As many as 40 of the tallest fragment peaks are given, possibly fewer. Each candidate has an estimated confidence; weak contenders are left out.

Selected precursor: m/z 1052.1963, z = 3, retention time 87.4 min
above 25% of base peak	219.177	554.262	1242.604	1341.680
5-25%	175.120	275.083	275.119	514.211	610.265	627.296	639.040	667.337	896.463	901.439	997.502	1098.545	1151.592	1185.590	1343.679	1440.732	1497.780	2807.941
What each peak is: {"175.120": "y1", "275.083": "b2", "514.211": "b5", "554.262": "y4", "627.296": "b6", "667.337": "y5", "896.463": "y7", "997.502": "y8", "1098.545": "y9", "1151.592": "b11", "1185.590": "y10", "1242.604": "y11", "1341.680": "y12", "1440.732": "y13", "1497.780": "y14"}
Candidate: [Carbamidomethyl]-GC[Carbamidomethyl]PAALPLSNLYETLGVVGSTTTQLYTDR
Estimated confidence: highly likely, 85%
Modified residues: carbamidomethylation on the N-terminus and carbamidomethylation on C2
Formula: C137H220N36O47S
Error: +0.6 ppm
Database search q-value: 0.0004
Protein match: Transforming growth factor-beta-induced protein ig-h3 (TGFBI, Q15582)
Taxon: Homo sapiens

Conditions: The sample was sourced from Homo sapiens. Recorded for this sample: material: laser-microdissected glomeruli (FFPE kidney biopsy); clinical group: dense deposit disease. The peptides come from proteins digested with trypsin.